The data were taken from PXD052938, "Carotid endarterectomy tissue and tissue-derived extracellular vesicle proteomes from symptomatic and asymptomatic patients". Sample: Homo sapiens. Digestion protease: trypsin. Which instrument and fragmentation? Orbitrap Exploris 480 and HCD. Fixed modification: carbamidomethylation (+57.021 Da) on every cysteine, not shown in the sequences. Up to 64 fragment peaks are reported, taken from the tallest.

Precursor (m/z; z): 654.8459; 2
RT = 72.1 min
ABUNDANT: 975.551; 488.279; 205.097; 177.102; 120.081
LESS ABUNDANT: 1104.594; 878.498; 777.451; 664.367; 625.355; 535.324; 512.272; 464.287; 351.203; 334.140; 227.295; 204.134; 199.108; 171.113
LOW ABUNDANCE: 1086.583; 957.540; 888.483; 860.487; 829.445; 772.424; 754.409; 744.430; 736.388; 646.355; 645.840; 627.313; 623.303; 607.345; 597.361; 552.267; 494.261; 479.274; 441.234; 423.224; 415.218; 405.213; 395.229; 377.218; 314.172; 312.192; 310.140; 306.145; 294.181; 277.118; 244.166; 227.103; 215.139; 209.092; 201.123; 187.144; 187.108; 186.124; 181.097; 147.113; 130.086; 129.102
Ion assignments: y(1) at 147.113, y(2) at 204.134, y(3) at 351.203, y(4) at 464.287, y(5) at 535.324, y(6) at 664.367, y(7) at 777.451, y(8) at 878.498, y(9) at 975.551, y(9)^2 at 488.279, y(10) at 1104.594, b(2) at 205.097, b(3) at 334.140, y(1)-H2O at 129.102, y(1)-NH3 at 130.086, y(2)-H2O at 186.124, y(2)-NH3 at 187.108, y(6)-H2O at 646.355, y(8)-H2O at 860.487, y(9)-H2O at 957.540, y(9)-H2O^2 at 479.274, y(10)-H2O at 1086.583, b(6)-H2O at 627.313, a(2) at 177.102, a(3) at 306.145, p-H2O^2 at 645.840, int(PT-CO) at 171.113, int(PT-H2O) at 181.097, int(TL-CO) at 187.144, int(PT) at 199.108, int(EP-H2O) at 209.092, int(TL) at 215.139, int(EP) at 227.103, int(FE) at 277.118, int(PTL-H2O) at 294.181, int(PTL) at 312.192, int(LEA) at 314.172, int(TLEA) at 415.218, int(EPTL) at 441.234, int(PTLEA) at 512.272, int(PTLEAL) at 625.355, imm F at 120.081
Peptide: GFEPTLEALFGK
P(correct): 99%
Also possible: none
PTMs: none
Molecular formula: C62H93N13O18
Mass error: +0.8 ppm
Intensity explained: 90%
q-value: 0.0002
Organism: Homo sapiens
Precursor neutral mass: 1307.677 Da
Residues whose order the peaks leave open: G1-F2